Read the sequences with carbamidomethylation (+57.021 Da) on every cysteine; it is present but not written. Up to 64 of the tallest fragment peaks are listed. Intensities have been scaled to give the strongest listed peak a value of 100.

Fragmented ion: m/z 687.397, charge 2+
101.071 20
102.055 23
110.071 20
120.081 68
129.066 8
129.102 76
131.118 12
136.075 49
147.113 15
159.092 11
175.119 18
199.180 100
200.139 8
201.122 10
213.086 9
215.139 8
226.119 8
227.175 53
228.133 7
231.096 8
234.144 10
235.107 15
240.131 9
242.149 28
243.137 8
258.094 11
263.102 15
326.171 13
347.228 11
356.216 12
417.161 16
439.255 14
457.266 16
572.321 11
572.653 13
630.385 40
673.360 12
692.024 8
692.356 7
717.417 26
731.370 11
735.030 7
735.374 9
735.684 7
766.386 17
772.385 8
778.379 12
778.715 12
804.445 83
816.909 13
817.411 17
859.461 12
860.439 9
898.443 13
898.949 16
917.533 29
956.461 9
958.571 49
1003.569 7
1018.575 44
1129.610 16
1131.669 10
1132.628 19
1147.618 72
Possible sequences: {"LIETLSSPSVLSK": "99%"}
Mods: none
Calculated mass: 1372.7813 Da
Precursor neutral mass: 1372.779 Da
Peak labels: 147.113 y1, 234.144 y2, 347.228 y3, 630.385 y6, 717.417 y7, 804.445 y8, 917.533 y9, 1018.575 y10, 1147.618 y11, 227.175 b2, 356.216 b3, 457.266 b4, 129.102 y1-18, 1129.610 y11-18, 439.255 b4-18, 199.180 a2, 201.122 internal-LS, 213.086 internal-ET-18, 215.139 internal-TL, 231.096 internal-ET, 102.055 immonium E

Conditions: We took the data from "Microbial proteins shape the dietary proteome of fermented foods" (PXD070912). Proteolytic enzyme: trypsin. Spectra were acquired by HCD fragmentation; the instrument was Orbitrap Exploris 480.